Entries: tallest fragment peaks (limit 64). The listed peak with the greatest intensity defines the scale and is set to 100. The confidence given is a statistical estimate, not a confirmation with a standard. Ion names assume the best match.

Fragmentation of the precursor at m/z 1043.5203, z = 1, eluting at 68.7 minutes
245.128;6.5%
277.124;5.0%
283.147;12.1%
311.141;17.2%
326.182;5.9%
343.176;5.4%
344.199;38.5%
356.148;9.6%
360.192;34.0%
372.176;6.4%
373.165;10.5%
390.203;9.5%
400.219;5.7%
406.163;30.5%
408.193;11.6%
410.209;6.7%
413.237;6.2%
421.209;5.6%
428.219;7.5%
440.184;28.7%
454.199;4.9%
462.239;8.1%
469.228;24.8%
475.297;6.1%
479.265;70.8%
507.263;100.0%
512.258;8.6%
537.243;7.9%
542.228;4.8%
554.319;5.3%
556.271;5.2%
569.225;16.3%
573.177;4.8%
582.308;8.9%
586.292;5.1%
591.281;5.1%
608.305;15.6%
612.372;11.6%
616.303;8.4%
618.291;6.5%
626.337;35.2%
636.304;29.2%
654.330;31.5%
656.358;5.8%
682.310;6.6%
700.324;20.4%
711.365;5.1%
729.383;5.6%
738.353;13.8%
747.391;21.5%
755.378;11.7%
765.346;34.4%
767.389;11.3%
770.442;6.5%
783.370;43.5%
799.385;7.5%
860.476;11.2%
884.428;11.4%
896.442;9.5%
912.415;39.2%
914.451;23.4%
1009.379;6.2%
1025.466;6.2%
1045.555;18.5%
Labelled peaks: 245.128 [b2] | 344.199 [b3] | 360.192 [internal PVY] | 372.176 [y3-H2O] | 406.163 [internal FEE] | 410.209 [internal VYF] | 440.184 [internal YFE] | 479.265 [a4] | 507.263 [b4] | 569.225 [internal YFEE] | 626.337 [a5] | 636.304 [b5-H2O] | 654.330 [b5] | 682.310 [y5-H2O] | 700.324 [y5] | 755.378 [a6] | 765.346 [b6-H2O] | 783.370 [b6] | 799.385 [y6] | 884.428 [a7] | 896.442 [y7] | 912.415 [b7]
Proposed peptide: FPVYFEEL [very high]
Bonds covered: 7 of 7
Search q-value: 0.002
Source protein: BBSome complex member BBS2 (BBS2, Q9BXC9)
Protein positions: 586-593
Organism: Homo sapiens

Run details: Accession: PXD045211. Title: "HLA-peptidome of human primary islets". Organism of origin: Homo sapiens. The peptides went into the measurement without being digested by a protease. The spectra were recorded on timsTOF SCP.